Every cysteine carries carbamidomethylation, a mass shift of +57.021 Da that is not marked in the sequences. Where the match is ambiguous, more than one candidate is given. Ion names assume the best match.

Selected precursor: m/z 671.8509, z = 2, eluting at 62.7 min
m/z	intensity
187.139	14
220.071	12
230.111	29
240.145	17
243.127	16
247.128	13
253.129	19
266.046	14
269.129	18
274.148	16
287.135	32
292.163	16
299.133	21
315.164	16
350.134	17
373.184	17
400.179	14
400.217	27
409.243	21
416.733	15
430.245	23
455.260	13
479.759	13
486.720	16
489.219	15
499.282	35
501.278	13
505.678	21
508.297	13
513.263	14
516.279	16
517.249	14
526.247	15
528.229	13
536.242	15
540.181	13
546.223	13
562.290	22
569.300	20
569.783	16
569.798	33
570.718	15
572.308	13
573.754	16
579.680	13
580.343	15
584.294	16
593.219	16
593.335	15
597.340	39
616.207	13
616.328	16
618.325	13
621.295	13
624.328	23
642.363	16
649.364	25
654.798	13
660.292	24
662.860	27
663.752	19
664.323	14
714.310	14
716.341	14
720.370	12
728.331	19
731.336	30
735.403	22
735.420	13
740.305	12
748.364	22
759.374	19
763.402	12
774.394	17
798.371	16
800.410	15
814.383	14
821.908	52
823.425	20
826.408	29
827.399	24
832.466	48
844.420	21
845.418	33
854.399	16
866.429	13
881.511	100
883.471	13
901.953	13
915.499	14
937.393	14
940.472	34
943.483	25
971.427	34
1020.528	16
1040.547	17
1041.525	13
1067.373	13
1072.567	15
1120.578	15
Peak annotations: 230.111 is y2, 287.135 is y3, 400.217 is y4, 499.282 is y5, 660.292 is b6, 731.336 is b7, 844.420 is b8, 943.483 is b9, 714.310 is b7-17, 826.408 is b8-18, 827.399 is b8-17, 662.860 is precursor-18^2+
Call: M(ox)TPSNIAIVLGPN
P(correct): 80%
Competing matches: MTP(ox)SNIAIVLGPN (20%)

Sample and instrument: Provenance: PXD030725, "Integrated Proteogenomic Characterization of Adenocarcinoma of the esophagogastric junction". Taxonomy: Homo sapiens. Conditions of this sample: material: esophagogastric junction tissue. The protease used was trypsin. The instrument in this experiment was autoflex.